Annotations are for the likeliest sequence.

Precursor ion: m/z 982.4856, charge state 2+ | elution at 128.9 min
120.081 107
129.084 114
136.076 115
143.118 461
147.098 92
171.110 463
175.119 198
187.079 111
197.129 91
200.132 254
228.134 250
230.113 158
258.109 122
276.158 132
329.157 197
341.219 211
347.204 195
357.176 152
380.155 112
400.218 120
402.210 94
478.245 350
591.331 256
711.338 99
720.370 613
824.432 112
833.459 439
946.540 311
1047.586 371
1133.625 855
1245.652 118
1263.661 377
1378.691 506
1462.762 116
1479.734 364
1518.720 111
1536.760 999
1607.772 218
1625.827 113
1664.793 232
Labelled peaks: y1 = 175.119; y3 = 347.204; y4 = 478.245; y5 = 591.331; y6 = 720.370; y7 = 833.459; y8 = 946.540; y9 = 1047.586; y11 = 1263.661; y12 = 1378.691; y13 = 1479.734; y14 = 1536.760; b2 = 171.110; b4 = 357.176; y11-H2O = 1245.652; a2 = 143.118; AGT internal = 230.113; EGA internal = 258.109
Candidate: AVEGAGTDESTLIEIMATR
How sure: confident
Next best: -
Molecular formula: C81H138N22O32S; Explained intensity: 63%; Residues whose order the peaks leave open: A1-V2, E3-G4, E9-S10, A17-T18

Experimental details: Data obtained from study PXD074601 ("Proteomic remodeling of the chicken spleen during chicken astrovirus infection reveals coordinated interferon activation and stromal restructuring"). This sample is of Gallus gallus origin. Recorded for this sample: strain: specific-pathogen-free White Leghorn; material: spleen; time: 4 days post-infection. The proteins had been digested by trypsin. Instrument of acquisition: Q Exactive.